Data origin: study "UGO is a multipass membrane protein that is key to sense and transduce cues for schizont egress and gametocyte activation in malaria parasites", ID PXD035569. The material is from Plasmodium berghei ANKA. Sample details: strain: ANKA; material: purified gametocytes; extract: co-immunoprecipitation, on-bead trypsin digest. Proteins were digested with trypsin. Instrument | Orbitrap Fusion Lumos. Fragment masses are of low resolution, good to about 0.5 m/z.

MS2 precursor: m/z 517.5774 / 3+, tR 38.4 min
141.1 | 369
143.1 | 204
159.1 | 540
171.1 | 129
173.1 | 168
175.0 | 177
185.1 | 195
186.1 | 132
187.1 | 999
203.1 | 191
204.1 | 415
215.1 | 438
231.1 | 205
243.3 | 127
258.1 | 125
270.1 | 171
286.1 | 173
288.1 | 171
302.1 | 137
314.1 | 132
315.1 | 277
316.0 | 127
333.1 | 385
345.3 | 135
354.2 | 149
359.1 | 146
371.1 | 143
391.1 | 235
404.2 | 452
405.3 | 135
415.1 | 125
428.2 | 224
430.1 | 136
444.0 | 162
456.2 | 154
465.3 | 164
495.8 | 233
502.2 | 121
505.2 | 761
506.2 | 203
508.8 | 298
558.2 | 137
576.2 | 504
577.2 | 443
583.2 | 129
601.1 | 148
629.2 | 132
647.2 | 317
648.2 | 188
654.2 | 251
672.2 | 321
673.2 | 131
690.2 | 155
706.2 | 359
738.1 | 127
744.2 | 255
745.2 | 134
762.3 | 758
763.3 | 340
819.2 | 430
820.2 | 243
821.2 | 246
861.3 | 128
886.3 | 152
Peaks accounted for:
ion	m/z
y(2) +E[+57.0215]K	333.1
y(3) +A	404.2
y(4) +T	505.2
y(5) +A	576.2
y(6) +A	647.2
y(7) +D	762.3
y(8) +V	861.3
b(2) +GE	187.1
b(3) +T	288.1
b(7)	690.2
y(2)-H2O	315.1
y(5)-H2O	558.2
y(6)-H2O	629.2
b(3)-H2O	270.1
b(4)-H2O	371.1
b(6)-H2O	601.1
b(9)-H2O	886.3
a(2)	159.1
y(3) 13C	405.3
y(4) 13C	506.2
y(7) 13C	763.3
Best match: GETTTEAVDAATAE[+57.0215]K
Estimated confidence: 65%
Lower-ranked matches: GETTTEAVDAATAEK[+57.0215] 10%
The doubt is over which residue is modified.
Neutral mass: 1549.710 Da